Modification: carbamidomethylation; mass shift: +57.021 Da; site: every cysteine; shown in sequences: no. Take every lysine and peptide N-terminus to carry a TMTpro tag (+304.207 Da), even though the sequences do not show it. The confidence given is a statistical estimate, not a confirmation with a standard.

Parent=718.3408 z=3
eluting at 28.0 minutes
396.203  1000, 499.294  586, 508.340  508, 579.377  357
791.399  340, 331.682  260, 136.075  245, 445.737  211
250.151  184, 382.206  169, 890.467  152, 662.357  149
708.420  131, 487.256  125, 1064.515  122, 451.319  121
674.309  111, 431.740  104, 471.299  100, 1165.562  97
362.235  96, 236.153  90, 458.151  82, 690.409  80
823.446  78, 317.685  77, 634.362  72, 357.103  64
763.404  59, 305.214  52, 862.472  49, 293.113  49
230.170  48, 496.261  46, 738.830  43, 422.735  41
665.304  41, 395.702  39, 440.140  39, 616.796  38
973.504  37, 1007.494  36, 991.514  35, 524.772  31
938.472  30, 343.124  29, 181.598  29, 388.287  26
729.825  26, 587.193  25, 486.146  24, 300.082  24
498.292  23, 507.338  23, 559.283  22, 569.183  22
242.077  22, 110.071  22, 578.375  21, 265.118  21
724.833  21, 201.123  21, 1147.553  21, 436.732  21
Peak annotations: 110.07 (imm H), 136.08 (imm Y), 201.12 (int VT), 250.15 (b2 2+), 265.12 (int YE-CO), 293.11 (int YE), 305.21 (tag ion), 331.68 (b3 2+), 362.24 (b1), 396.20 (b4 2+), 436.73 (b5-H2O 2+), 445.74 (b5 2+), 451.32 (y1), 471.30 (a2), 487.26 (b6-H2O 2+), 496.26 (b6 2+), 499.29 (b2), 508.34 (y2), 524.77 (b7 2+), 559.28 (b8-H3PO4 2+), 579.38 (y3), 616.80 (b9-H3PO4 2+), 634.36 (a3), 662.36 (b3), 674.31 (b10-H3PO4 2+), 690.41 (y4-H2O), 708.42 (y4), 738.83 (b11-H3PO4 2+), 763.40 (a4), 791.40 (b4), 823.45 (y5), 862.47 (a5), 890.47 (b5), 938.47 (y6), 973.50 (b6-H2O), 991.51 (b6), 1007.49 (y7-H3PO4), 1064.52 (y8-H3PO4), 1165.56 (y9-H3PO4)
Ranked matches:
- GHYEVTGS(ph)DDEAGK: very strong, 99%
Modifications: phosphorylation on S8
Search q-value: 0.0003
Source protein: AHNAK nucleoprotein (Ahnak, E9Q616)
Residues: 5600-5613
Organism: Mus musculus
Measured neutral mass: 2152.001 Da

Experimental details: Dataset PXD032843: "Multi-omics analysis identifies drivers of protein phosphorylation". Organism of origin: Mus musculus. Recorded for this sample: strain: Collaborative Cross strains (mixed in multiplex); material: heart; treatment: fasted 6 hours; extract: Fe-NTA phosphopeptide enrichment; multiplexed samples: male and female mice of 58 Collaborative Cross strains plus pooled reference. The proteins underwent trypsin digestion. The data were collected using HCD fragmentation.